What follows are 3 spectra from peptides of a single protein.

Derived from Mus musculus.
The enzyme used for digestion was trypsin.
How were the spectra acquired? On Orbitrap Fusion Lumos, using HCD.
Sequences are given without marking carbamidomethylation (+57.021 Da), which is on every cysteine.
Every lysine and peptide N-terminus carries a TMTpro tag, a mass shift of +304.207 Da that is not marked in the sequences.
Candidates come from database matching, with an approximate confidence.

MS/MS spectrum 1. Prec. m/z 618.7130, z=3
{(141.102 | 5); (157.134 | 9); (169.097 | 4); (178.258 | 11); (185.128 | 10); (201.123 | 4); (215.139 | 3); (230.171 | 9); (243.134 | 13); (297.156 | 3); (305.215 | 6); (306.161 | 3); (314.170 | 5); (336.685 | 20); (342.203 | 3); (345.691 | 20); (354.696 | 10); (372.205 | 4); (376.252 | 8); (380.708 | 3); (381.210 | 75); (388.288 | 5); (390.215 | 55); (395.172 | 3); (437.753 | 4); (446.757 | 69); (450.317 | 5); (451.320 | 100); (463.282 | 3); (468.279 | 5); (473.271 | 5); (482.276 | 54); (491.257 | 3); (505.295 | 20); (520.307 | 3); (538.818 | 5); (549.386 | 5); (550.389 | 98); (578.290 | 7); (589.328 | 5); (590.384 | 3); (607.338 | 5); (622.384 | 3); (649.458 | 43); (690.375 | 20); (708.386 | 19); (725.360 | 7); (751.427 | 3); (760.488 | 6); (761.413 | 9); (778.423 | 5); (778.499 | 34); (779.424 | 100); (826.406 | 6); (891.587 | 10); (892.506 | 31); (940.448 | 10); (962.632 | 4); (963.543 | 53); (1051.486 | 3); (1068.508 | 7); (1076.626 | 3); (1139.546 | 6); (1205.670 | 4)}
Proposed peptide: ASGSTALAIEVVK
Confidence in the match: near certain
Fragment ions: 451.320: y1, 550.389: y2, 649.458: y3, 778.499: y4, 891.587: y5, 376.252: b1, 463.282: b2, 520.307: b3, 607.338: b4, 708.386: b5, 779.424: b6, 892.506: b7, 963.543: b8, 1076.626: b9, 1205.670: b10, 760.488: y4-H2O, 589.328: b4-H2O, 690.375: b5-H2O, 761.413: b6-H2O, 751.427: a6, 157.134: int AL-CO, 185.128: int AL, 215.139: int IE-CO, 243.134: int IE, 314.170: int AIE, 342.203: int IEV, 305.215: cleaved tag

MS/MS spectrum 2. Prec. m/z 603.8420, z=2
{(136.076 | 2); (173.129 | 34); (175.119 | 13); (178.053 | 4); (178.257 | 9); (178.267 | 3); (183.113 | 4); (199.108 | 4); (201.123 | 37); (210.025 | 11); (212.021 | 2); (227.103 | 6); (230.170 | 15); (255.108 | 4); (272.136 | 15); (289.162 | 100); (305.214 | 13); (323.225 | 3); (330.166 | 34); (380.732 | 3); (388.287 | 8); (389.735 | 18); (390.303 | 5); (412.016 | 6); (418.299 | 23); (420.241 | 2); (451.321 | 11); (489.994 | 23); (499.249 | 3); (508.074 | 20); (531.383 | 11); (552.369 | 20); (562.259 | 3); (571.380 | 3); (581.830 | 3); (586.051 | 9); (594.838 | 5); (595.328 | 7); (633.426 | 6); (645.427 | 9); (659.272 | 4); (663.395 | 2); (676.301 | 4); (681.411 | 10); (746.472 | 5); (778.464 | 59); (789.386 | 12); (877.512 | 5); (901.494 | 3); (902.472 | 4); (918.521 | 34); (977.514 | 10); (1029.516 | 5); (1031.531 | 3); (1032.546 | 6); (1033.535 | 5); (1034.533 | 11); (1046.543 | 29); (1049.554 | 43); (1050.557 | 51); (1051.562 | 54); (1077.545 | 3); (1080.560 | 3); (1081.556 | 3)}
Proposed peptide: LLNTGDNR
Confidence in the match: near certain
Fragment ions: 175.119: y1, 289.162: y2, 562.259: y5, 676.301: y6, 789.386: y7, 418.299: b1, 531.383: b2, 645.427: b3, 746.472: b4, 918.521: b6, 272.136: y2-NH3, 659.272: y6-NH3, 901.494: b6-NH3, 390.303: a1, 594.838: prec-H2O++, 595.328: prec-NH3++, 305.214: cleaved tag

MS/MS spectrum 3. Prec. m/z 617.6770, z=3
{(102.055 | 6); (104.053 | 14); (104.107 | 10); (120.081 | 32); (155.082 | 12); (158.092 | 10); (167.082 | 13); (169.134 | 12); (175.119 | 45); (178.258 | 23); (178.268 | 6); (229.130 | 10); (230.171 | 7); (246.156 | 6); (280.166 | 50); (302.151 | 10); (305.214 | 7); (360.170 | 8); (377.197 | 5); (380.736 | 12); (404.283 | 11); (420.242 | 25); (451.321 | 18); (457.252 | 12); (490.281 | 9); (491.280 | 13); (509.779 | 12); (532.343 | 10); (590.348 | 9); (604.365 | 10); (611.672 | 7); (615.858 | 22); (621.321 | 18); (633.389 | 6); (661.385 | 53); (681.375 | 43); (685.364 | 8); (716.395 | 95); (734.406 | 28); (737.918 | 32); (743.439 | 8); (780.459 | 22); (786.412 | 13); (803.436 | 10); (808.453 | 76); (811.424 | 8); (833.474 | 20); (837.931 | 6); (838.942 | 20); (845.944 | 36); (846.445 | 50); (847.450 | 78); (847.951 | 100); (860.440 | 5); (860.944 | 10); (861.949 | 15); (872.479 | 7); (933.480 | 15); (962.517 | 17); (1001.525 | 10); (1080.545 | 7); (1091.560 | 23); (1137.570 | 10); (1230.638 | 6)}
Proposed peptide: DALREEVLMLMAR
Confidence in the match: near certain
Fragment ions: 175.119: y1, 246.156: y2, 377.197: y3, 490.281: y4, 621.321: y5, 734.406: y6, 833.474: y7, 962.517: y8, 1091.560: y9, 716.395: y12++, 420.242: b1, 491.280: b2, 604.365: b3, 380.736: b4++, 509.779: b6++, 615.858: b8++, 681.375: b9++, 737.918: b10++, 803.436: b11++, 158.092: y1-NH3, 229.130: y2-NH3, 360.170: y3-NH3, 1230.638: y10-NH3, 743.439: b4-NH3, 872.479: b5-NH3, 1001.525: b6-NH3, 611.672: prec-H2O+++, 102.055: imm E, 104.053: imm M, 305.214: cleaved tag

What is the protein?
Small ribosomal subunit protein mS39 (Ptcd3, Q14C51).

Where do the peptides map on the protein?
LLNTGDNR (438-445), DALREEVLMLMAR (525-537), ASGSTALAIEVVK (620-632).

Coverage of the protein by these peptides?
34 of the 685 residues, or 5%.